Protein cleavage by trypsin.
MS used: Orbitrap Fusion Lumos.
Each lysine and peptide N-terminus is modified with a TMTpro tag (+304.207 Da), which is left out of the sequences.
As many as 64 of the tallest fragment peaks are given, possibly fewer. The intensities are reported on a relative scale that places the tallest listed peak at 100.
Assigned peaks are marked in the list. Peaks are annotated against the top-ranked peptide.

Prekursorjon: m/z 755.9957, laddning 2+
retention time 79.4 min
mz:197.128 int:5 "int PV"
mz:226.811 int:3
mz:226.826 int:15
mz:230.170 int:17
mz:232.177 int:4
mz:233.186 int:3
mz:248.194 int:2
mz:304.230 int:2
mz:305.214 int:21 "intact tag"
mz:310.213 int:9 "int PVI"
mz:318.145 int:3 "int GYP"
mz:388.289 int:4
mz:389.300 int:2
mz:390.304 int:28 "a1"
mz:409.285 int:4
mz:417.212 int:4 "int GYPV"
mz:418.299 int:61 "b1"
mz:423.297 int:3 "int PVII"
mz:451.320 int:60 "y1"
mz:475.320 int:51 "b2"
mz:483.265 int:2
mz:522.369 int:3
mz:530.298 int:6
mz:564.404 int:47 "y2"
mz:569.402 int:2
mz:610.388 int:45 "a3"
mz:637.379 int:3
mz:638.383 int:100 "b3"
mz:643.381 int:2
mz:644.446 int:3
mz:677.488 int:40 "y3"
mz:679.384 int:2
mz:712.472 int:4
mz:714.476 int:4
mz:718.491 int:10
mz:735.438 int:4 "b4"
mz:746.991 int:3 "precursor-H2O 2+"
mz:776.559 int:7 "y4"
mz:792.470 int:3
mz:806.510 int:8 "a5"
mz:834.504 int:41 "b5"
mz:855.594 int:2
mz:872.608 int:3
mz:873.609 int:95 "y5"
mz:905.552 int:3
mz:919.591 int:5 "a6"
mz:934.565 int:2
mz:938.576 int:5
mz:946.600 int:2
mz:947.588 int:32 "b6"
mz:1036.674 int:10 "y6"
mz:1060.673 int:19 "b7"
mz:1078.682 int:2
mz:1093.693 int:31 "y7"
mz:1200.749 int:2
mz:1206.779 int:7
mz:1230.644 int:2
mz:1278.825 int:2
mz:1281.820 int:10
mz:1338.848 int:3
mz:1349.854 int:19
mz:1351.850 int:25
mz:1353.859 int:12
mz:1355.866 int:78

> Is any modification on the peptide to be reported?
None to report.

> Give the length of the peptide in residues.
Residue count: 8.

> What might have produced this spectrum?
IGYPVIIK
Certainty: 0.99

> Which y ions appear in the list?
y1, y2, y3, y4, y5, y6 and y7.

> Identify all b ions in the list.
b1, b2, b3, b4, b5, b6 and b7.

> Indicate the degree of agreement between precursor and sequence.
The calculated value is m/z 755.9963, and the resulting error is -0.8 ppm.

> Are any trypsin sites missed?
None.